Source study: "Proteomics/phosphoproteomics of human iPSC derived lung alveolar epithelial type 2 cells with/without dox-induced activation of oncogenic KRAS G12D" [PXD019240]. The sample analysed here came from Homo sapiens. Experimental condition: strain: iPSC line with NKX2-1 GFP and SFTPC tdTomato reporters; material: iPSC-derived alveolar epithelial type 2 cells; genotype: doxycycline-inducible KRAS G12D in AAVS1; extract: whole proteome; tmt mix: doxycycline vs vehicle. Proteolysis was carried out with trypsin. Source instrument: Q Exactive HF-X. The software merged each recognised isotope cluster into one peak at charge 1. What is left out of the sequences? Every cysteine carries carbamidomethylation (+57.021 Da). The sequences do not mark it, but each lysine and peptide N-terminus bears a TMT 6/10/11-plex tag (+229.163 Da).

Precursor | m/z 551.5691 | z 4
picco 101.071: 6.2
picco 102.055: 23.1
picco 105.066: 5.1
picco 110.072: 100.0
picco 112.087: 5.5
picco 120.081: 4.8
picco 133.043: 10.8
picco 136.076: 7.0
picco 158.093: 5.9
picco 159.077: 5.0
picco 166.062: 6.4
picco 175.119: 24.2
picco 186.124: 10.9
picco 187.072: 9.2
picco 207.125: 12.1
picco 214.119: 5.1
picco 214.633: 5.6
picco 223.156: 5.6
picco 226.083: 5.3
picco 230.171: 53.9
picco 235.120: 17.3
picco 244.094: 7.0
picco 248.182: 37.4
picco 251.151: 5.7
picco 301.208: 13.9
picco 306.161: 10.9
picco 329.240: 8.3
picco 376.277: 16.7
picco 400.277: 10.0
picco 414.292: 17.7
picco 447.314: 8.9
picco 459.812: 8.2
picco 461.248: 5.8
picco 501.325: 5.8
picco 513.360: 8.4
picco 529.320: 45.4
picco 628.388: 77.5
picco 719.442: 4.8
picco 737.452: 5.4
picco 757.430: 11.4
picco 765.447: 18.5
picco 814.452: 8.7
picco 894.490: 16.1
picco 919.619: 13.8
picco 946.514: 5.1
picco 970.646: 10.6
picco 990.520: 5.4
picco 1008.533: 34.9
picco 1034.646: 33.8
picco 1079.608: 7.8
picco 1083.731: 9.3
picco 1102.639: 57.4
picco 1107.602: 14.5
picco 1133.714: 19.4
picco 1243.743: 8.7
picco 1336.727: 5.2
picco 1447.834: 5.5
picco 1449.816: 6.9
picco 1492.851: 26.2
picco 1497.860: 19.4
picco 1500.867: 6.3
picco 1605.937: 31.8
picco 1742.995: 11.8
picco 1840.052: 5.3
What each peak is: y1 376.277, y2 447.314, y4²⁺ 459.812, b1 329.240, b2 400.277, b3 529.320, b4 628.388, b5 757.430, b6 814.452, y7-NH3 1243.743, a3 501.325, immonium Q 101.071, immonium E 102.055, intact tag 230.171
ID: VAEVEGEQVDNKAK [high, 99%]
Calculated monoisotopic mass: 2202.2464 Da
Precursor mass error: +0.4 ppm
Bond coverage: 9 of 13
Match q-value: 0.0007
Source protein: Mitochondrial proton/calcium exchanger protein (LETM1, O95202)
Stretches of unproven order: E7-D10, N11-K12